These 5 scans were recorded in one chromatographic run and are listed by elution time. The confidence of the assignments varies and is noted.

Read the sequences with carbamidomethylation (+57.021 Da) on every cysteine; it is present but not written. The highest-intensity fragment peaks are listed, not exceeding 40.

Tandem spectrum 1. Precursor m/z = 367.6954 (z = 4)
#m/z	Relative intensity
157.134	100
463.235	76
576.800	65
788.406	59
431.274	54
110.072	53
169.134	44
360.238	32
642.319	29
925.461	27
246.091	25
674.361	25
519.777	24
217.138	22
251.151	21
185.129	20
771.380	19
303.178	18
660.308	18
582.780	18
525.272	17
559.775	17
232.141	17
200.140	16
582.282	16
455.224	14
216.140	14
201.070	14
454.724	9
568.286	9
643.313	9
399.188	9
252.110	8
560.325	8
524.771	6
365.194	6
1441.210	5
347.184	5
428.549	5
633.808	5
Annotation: 360.238 -> y3 +GRK; 431.274 -> y4 +A; 216.140 -> y4^2; 674.361 -> y6 +NE; 788.406 -> y7 +N; 925.461 -> y8 +H; 463.235 -> y8^2; 519.777 -> y9^2 +L; 576.800 -> y10^2 +N; 642.319 -> y11^2 +M; 428.549 -> y11^3; 185.129 -> b2 +AL; 454.724 -> b8^2; 771.380 -> y7-NH3; 568.286 -> y10-NH3^2; 633.808 -> y11-NH3^2; 157.134 -> a2; 246.091 -> int MN; 251.151 -> int LH; 252.110 -> int HN; 365.194 -> int NLH; 110.072 -> Imm-H
Proposed sequence: ALMNLHNNEAGRK (prob. 0.99)
Mods: none
Theoretical neutral mass: 1466.7412 Da
Intensity explained: 72%
Backbone bonds with an ion: 9 of 12
Neutral mass: 1466.752 Da

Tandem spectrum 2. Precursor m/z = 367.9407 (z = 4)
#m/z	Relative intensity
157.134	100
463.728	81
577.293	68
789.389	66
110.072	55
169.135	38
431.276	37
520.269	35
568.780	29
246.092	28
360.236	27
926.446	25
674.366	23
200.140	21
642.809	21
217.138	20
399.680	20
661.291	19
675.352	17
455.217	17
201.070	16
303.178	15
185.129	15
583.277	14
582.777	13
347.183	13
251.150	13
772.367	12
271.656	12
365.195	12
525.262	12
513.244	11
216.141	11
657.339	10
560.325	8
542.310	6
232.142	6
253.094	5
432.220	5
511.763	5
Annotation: 360.236 -> y3 +GRK; 431.276 -> y4 +A; 216.141 -> y4^2; 560.325 -> y5 +E; 674.366 -> y6 +N; 789.389 -> y7 +N(+0.98); 926.446 -> y8 +H; 463.728 -> y8^2; 520.269 -> y9^2 +L; 347.183 -> y9^3; 577.293 -> y10^2 +N; 642.809 -> y11^2 +M; 185.129 -> b2 +AL; 455.217 -> b8^2; 542.310 -> y5-H2O; 271.656 -> y5-H2O^2; 657.339 -> y6-NH3; 772.367 -> y7-NH3; 511.763 -> y9-NH3^2; 568.780 -> y10-NH3^2; 157.134 -> a2; 246.092 -> int MN; 251.150 -> int LH; 253.094 -> int HN(+0.98); 365.195 -> int NLH; 110.072 -> Imm-H
Proposed sequence: ALMNLHN(+0.98)NEAGRK (prob. 0.75); else ALMNLHNN(+0.98)EAGRK (prob. 0.25)
Same sequence; the site is what is uncertain.
Neutral mass: 1467.734 Da

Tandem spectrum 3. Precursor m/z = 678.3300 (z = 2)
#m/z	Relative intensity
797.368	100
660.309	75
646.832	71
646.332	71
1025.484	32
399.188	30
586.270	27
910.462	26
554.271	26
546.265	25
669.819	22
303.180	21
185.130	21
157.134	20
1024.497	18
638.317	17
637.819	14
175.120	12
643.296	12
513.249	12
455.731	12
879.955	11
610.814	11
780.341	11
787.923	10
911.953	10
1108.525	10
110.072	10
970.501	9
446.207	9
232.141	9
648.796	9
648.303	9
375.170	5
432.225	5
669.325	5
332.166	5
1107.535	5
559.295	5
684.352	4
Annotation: 175.120 -> y1 +R; 232.141 -> y2 +G; 303.180 -> y3 +A; 432.225 -> y4 +E; 546.265 -> y5 +N; 660.309 -> y6 +N; 797.368 -> y7 +H; 399.188 -> y7^2; 910.462 -> y8 +L; 455.731 -> y8^2; 1024.497 -> y9 +N; 586.270 -> y10^2 +M(+15.99); 185.130 -> b2 +AL; 332.166 -> b3 +M(+15.99); 446.207 -> b4 +N; 559.295 -> b5 +L; 780.341 -> y7-NH3; 1107.535 -> y10-CH4SO; 554.271 -> y10-CH4SO^2; 157.134 -> a2; 646.332 -> p-CH4SO^2; 669.325 -> p-H2O^2; 669.819 -> p-NH3^2; 375.170 -> int LM(+15.99)N; 110.072 -> Imm-H; 646.832 -> p-CH4SO^2 13C
Proposed sequence: ALM(+15.99)NLHNNEAGR (prob. 0.99)
Mods: oxidation on M3
Theoretical neutral mass: 1354.6412 Da
Intensity explained: 79%
Backbone bonds with an ion: 10 of 11
Neutral mass: 1354.645 Da

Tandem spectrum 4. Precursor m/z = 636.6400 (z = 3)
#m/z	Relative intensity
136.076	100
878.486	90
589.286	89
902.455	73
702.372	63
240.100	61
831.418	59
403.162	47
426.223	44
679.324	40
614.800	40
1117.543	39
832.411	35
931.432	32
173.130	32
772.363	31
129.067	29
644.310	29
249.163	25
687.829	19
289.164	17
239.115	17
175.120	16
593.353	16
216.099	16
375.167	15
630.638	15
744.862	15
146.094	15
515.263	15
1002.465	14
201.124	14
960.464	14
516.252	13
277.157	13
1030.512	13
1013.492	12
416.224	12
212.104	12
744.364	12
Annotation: 175.120 -> y1 +R; 289.164 -> y2 +N; 426.223 -> y3 +H; 589.286 -> y4 +Y; 702.372 -> y5 +I; 831.418 -> y6 +E; 902.455 -> y7 +A; 1030.512 -> y8 +Q; 1117.543 -> y9 +S; 687.829 -> y11^2 +EQ; 744.364 -> y12^2 +I; 1013.492 -> y8-NH3; 239.115 -> b2-H2O; 240.100 -> b2-NH3; 403.162 -> b3-NH3; 515.263 -> b4-H2O; 516.252 -> b4-NH3; 644.310 -> b5-H2O; 772.363 -> b6-H2O; 630.638 -> p-NH3^3; 216.099 -> int QS; 249.163 -> int YI-CO; 277.157 -> int YI; 136.076 -> Imm-Y; 744.862 -> y12^2 13C
Proposed sequence: QQYIEQSQAEIYHNR picked at isotope +1 (prob. 0.85); else other (prob. 0.15)
Mods: none
Theoretical neutral mass: 1905.8969 Da
Intensity explained: 67%
Backbone bonds with an ion: 11 of 14
Neutral mass: 1906.898 Da (M+1 peak)

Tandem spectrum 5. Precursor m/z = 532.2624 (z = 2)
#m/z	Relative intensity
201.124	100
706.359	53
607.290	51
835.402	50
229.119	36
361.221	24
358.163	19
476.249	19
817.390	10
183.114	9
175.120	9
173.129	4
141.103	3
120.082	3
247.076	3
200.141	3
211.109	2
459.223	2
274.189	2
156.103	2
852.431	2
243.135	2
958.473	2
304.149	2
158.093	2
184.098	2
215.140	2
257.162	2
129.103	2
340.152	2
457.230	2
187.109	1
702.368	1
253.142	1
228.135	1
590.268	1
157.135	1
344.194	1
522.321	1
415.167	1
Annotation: 175.120 -> y1 +R; 274.189 -> y2 +V; 361.221 -> y3 +S; 476.249 -> y4 +D; 607.290 -> y5 +M; 304.149 -> y5^2; 706.359 -> y6 +V; 835.402 -> y7 +E; 229.119 -> b2 +N(+0.98)L; 358.163 -> b3 +E; 457.230 -> b4 +V; 158.093 -> y1-NH3; 257.162 -> y2-NH3; 344.194 -> y3-NH3; 459.223 -> y4-NH3; 590.268 -> y5-NH3; 817.390 -> y7-H2O; 211.109 -> b2-H2O; 340.152 -> b3-H2O; 201.124 -> a2; 187.109 -> int SV; 215.140 -> int LE-CO; 243.135 -> int LE; 247.076 -> int MD
Proposed sequence: N(+0.98)LEVMDSVR (prob. 0.99)
Mods: deamidation on N1
Theoretical neutral mass: 1062.5016 Da
Intensity explained: 91%
Backbone bonds with an ion: 7 of 8
Neutral mass: 1062.510 Da

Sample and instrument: The sample is from Homo sapiens. Protein cleavage by trypsin. Fragmentation type: HCD.